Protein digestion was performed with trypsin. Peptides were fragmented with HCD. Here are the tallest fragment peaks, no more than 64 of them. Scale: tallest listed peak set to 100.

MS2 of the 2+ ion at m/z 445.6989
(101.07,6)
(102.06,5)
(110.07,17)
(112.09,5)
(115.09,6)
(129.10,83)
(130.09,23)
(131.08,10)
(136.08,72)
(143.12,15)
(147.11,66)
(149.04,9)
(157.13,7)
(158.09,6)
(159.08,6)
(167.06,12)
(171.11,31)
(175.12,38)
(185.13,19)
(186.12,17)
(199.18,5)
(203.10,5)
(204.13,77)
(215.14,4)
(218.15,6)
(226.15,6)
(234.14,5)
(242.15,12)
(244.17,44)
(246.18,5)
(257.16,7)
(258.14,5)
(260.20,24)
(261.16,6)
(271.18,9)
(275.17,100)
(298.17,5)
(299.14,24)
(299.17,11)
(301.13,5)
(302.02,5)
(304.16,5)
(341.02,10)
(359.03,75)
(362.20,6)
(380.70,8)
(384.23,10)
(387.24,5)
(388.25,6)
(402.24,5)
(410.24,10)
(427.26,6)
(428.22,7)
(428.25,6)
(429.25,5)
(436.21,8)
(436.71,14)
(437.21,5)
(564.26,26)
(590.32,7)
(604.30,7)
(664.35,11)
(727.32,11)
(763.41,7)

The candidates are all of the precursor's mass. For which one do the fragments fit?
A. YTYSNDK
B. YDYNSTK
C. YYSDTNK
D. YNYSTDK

Candidate C: YYSDTNK.

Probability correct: 95%
Ion assignments:
* 129.10 = y1-H2O
* 130.09 = y1-NH3
* 136.08 = immonium Y
* 147.11 = y1
* 261.16 = y2
* 299.14 = a2
* 362.20 = y3
* 564.26 = y5
* 727.32 = y6